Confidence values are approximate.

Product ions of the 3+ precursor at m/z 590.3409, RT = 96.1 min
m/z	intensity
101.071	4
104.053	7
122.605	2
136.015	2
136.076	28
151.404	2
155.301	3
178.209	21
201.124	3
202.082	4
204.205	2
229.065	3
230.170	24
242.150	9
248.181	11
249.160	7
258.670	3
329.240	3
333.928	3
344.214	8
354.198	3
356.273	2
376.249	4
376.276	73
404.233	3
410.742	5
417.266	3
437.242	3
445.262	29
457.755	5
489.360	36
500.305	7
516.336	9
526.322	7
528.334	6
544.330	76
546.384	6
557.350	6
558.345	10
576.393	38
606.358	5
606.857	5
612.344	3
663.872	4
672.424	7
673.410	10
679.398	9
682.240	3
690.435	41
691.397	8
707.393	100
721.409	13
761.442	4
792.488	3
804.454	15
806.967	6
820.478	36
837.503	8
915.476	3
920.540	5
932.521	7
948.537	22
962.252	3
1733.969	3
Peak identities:
376.276	y1
489.360	y2
576.393	y3
690.435	y4
344.214	b1
445.262	b2
544.330	b3
707.393	b4
820.478	b5
948.537	b6
672.424	y4-H2O
673.410	y4-NH3
804.454	y5-NH3
526.322	b3-H2O
417.266	a2
516.336	a3
679.398	a4
792.488	a5
920.540	a6
201.124	TV internal
202.082	NS internal
242.150	LQ internal
101.071	immonium Q
104.053	immonium M
136.076	immonium Y
230.170	whole tag
Peptide: [TMT6plex]-NTVYLQMNSLK[TMT6plex]
Confidence: 0.99
Other possibilities: none in contention
Monoisotopic mass: 1767.9959 Da | Precursor mass error: +2.8 ppm | Bonds covered: 10 of 10 | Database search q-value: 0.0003 | Source protein: IgH variable region (A0A291NGX5) | Residues: 96-106 | Species: Felis catus | Observed mass: 1768.001 Da

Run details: Organism of origin: Felis catus. The proteins were cleaved with trypsin. Data were collected on Orbitrap Fusion Lumos.